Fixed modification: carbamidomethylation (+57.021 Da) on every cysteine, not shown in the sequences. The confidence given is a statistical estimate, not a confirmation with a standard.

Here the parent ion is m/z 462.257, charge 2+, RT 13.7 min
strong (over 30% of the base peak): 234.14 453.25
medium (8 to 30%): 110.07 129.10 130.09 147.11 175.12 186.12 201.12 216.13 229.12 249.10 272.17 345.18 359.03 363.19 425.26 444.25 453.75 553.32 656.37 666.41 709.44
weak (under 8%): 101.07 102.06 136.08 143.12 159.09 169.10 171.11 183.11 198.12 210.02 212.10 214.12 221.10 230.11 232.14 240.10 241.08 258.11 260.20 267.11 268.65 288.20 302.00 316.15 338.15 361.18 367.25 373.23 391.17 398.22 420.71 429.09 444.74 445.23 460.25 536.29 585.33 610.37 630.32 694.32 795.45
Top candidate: QEIQHLR
Conf.: 75%
Alternatives: QELQHIR (confidence 25%)
The I/L forms fit the peaks equally well.
Precursor neutral mass: 922.499 Da
Assignments under the best match: [(175.12, "y1"), (288.20, "y2"), (425.26, "y3"), (553.32, "y4"), (666.41, "y5"), (795.45, "y6"), (258.11, "b2"), (536.29, "y4-NH3"), (268.65, "y4-NH3++"), (240.10, "b2-H2O"), (241.08, "b2-NH3"), (101.07, "a1"), (230.11, "a2"), (453.25, "precursor-H2O++"), (453.75, "precursor-NH3++"), (102.06, "immonium E"), (110.07, "immonium H")]

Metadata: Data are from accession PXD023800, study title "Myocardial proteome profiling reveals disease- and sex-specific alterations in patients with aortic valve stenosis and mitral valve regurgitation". The origin of the sample is Homo sapiens. SDS lysis, bead homogenisation, SP3 clean-up, trypsin/LysC digestion, StageTips; pooled peptide reference; nanoLC C18 200-min gradient; Q Exactive HF-X Top20 DDA (reference) or Orbitrap Fusion (individual samples); label-free. Digestion of the proteins employed trypsin. The fragments were produced by HCD.